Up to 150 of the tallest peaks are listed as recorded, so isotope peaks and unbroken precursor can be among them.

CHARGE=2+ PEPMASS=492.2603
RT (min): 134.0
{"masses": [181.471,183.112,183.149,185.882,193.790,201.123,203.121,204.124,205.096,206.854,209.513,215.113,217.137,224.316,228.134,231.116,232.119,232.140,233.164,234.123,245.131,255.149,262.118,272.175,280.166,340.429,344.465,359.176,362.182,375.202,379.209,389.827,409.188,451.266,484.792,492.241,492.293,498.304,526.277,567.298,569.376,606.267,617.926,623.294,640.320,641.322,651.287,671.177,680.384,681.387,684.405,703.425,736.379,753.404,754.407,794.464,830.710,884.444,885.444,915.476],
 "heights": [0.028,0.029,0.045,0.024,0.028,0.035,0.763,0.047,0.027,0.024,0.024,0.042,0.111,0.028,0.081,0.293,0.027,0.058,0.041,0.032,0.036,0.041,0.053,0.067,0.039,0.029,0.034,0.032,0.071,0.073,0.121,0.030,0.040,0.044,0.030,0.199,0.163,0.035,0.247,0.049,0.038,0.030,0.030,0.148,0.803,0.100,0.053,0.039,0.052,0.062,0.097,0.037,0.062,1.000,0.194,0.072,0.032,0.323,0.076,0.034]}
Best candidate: VMINFFGR
Conf.: 0.99
Lower-ranked matches: none
Modified residues: none
Mass error: +0.2 ppm
Backbone bonds with an ion: 6 of 7
Species: Chlorobaculum tepidum
Residues whose order the peaks leave open: G7-R8
Fragment ions: a2 at 203.121, a2 isotope at 204.124, internal FG at 205.096, y2-NH3 at 215.113, internal MI-CO at 217.137, internal IN at 228.134, b2 at 231.116, b2 isotope at 232.119, y2 at 232.140, internal NF-CO at 234.123, internal MI at 245.131, internal NF at 262.118, internal MIN at 359.176, y3-NH3 at 362.182, internal INF at 375.202, y3 at 379.209, internal NFF at 409.188, y4 at 526.277, y5-NH3 at 623.294, y5 at 640.320, y5 isotope at 641.322, y6-NH3 at 736.379, y6 at 753.404, y6 isotope at 754.407, y7 at 884.444, y7 isotope at 885.444

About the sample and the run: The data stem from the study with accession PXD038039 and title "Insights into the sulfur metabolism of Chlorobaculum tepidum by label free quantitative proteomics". Taxonomy: Chlorobaculum tepidum TLS. Enzymatic digestion was performed using trypsin. Fragmentation mode: HCD.